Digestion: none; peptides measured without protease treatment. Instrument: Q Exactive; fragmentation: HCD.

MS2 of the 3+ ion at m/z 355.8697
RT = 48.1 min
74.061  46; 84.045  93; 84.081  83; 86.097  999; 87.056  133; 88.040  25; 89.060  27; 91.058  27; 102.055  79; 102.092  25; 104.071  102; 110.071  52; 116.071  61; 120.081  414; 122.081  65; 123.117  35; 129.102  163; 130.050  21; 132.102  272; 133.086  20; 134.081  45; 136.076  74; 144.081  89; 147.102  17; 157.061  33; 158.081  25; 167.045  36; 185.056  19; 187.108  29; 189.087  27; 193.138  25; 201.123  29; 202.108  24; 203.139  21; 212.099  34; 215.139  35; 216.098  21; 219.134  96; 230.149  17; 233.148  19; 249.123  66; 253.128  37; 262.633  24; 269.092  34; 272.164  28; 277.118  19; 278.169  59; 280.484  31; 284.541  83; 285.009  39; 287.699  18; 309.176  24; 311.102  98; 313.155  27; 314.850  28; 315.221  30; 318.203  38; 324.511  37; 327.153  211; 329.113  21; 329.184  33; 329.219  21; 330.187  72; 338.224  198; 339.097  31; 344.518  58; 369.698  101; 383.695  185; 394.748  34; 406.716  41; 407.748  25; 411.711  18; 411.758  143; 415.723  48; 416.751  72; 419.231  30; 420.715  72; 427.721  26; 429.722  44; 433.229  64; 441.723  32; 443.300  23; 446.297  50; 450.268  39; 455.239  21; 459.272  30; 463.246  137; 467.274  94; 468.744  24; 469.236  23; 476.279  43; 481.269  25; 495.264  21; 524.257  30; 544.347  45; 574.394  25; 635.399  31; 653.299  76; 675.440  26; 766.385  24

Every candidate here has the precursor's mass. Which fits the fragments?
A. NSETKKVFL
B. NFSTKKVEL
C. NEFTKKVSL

Selected: C, NEFTKKVSL. Compare the matched b and y ions: 2 for A, 2 for B and 10 for C.

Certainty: 99%
Peak labels:
* 86.097 = L/I immonium
* 120.081 = F immonium
* 132.102 = y1
* 338.224 = y6(2+)
* 411.758 = y7(2+)
* 87.056 = a1
* 219.134 = y2
* 467.274 = y8-H2O(2+)
* 84.045 = E-H2O immonium
* 84.081 = K-NH3 immonium
* 102.055 = E immonium
* 249.123 = internal FT
* 446.297 = y4
* 415.723 = b7-NH3(2+)
* 74.061 = T immonium
* 476.279 = y8(2+)
* 318.203 = y3
* 215.139 = y4-NH3(2+)
* 201.123 = y2-H2O
* 187.108 = internal VS
* 675.440 = y6
* 574.394 = y5
* 443.300 = internal KKVS
* 329.219 = y6-H2O(2+)
* 216.098 = a2
* 277.118 = internal EF
* 287.699 = y5(2+)
* 230.149 = internal TK